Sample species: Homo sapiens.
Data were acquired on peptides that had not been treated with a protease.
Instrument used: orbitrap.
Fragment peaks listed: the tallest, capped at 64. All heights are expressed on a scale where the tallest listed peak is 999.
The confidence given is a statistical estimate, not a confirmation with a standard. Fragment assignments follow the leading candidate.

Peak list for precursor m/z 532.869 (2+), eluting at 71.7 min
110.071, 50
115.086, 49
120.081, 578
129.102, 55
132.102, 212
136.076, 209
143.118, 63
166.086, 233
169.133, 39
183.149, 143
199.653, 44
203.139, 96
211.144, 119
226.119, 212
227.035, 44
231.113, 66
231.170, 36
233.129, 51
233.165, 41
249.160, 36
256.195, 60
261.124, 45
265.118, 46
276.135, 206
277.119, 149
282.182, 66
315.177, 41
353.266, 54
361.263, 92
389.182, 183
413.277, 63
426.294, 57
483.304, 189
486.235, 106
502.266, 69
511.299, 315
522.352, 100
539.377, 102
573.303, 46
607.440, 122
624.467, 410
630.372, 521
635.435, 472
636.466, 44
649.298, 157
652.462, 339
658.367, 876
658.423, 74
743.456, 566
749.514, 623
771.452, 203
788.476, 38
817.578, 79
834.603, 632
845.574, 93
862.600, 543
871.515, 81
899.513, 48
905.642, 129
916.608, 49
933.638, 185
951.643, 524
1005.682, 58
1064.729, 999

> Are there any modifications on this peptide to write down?
No modifications to list.

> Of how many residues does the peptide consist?
9 residues in total.

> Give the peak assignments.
[(132.10, "y1 +L"), (203.14, "y2 +A"), (413.28, "y4 +PL"), (426.29, "b3 +RRL"), (539.38, "b4 +L"), (652.46, "b5 +I"), (749.51, "b6 +P"), (862.60, "b7 +L"), (933.64, "b8 +A"), (522.35, "b4-NH3"), (635.44, "b5-NH3"), (845.57, "b7-NH3"), (916.61, "b8-NH3"), (624.47, "a5"), (834.60, "a7"), (905.64, "a8"), (1064.73, "prec"), (282.18, "int PLA")]

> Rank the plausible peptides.
RRLLIPLAL, 99%

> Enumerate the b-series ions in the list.
b3, b4, b5, b6, b7 and b8.

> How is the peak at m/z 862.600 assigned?
Ion b7 is the peak at m/z 862.600: the first 7 residues (RRLLIPL), charge 1+.

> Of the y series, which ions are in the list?
y1, y2 and y4.

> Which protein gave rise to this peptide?
Retinoic acid receptor responder protein 2 (RARRES2, Q99969), residues 2 to 10.